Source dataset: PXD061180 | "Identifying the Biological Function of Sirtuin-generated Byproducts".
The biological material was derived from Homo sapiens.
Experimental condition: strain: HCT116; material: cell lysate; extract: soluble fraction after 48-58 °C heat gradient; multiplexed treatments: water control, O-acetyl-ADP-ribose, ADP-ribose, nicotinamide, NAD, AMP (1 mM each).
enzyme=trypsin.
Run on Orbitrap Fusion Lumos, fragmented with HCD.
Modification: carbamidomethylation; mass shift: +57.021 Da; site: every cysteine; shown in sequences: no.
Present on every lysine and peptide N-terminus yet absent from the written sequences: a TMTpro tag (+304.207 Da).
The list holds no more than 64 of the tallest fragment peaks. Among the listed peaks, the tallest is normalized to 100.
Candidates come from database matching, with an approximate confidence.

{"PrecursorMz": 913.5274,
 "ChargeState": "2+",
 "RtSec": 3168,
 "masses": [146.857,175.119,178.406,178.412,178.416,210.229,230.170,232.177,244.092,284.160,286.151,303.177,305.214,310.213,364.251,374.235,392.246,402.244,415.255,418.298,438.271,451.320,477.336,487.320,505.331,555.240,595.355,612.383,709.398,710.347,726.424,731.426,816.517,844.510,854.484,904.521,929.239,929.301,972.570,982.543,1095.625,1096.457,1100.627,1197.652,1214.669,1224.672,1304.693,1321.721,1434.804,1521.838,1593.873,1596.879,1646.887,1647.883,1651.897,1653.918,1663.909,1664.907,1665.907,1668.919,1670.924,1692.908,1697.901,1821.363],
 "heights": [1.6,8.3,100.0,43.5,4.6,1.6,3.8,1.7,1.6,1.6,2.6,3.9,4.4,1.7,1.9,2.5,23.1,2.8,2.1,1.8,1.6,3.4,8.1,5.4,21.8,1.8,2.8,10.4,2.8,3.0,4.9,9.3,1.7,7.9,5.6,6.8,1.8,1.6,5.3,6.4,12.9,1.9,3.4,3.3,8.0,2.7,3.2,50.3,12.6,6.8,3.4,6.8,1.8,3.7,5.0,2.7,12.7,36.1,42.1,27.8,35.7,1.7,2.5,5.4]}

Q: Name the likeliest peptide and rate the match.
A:
1) SLPELQQNPLVQR	0.99

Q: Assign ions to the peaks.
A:
175.119,y1
286.151,y2-NH3
303.177,y2
305.214,tag ion
310.213,PLV internal
364.251,a1
392.246,b1
402.244,y3
438.271,PLVQ internal
477.336,a2
487.320,b2-H2O
505.331,b2
595.355,y5-NH3
612.383,y5
709.398,y6-NH3
710.347,PELQQN internal
726.424,y6
731.426,b4
816.517,a5
844.510,b5
854.484,y7
904.521,parent-H2O 2+
972.570,b6
982.543,y8
1095.625,y9
1100.627,b7
1197.652,b8-NH3
1214.669,b8
1224.672,y10
1304.693,y11-NH3
1321.721,y11
1434.804,y12

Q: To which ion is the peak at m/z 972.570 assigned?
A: Identity of m/z 972.570: b6 - the first 6 residues (SLPELQ), charge 1+.

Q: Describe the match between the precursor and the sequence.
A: Taking 913.5264 as the calculated m/z, the error equals +1.1 ppm.

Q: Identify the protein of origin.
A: Calcineurin subunit B type 1 (PPP3R1, P63098), residues 45 to 57.